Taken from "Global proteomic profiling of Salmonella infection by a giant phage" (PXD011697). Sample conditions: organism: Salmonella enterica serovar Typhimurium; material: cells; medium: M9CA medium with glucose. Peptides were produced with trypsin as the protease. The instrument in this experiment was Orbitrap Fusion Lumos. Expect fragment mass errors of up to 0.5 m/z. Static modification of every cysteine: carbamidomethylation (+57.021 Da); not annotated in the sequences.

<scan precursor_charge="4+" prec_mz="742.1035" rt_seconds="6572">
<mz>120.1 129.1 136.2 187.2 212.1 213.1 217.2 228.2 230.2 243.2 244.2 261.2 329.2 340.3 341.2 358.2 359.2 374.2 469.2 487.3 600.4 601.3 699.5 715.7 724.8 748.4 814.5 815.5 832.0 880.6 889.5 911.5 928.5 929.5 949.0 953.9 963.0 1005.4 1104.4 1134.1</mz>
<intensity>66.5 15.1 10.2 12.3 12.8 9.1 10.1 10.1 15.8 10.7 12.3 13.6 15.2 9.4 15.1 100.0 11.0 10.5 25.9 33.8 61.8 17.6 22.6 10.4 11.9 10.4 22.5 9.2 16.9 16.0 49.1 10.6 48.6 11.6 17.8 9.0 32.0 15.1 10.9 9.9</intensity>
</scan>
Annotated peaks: y2 at 261.2; y3 at 358.2; y4 at 487.3; y5 at 600.4; y6 at 699.5; y7 at 814.5; y8 at 928.5; b3 at 374.2; b7 at 748.4; b9 at 1005.4; b10 at 1104.4; b13²⁺ at 724.8; b15²⁺ at 832.0; b16²⁺ at 889.5; b17²⁺ at 963.0; b20²⁺ at 1134.1; y1-H2O at 129.1; y2-H2O at 243.2; y3-H2O at 340.3; y3-NH3 at 341.2; y4-H2O at 469.2; y8-NH3 at 911.5; b16-H2O²⁺ at 880.6; a2 at 217.2; y2-NH3 or y4²⁺ at 244.2; Imm-F at 120.1; y3 M+1 at 359.2; y7 M+1 at 815.5; y8 M+1 at 929.5
Match: FPEGTSEEQVDKTVDDFINDVIEPNK
Certainty: very high, 98%
Modifications: none
Molecular formula: C129H197N31O49
Error: -0.9 ppm
Explained intensity: 83%
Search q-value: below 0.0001
Residues the ladder does not order: F1-E3, G4-E7, E8-Q9, D11-T13, V14-D15, N25-K26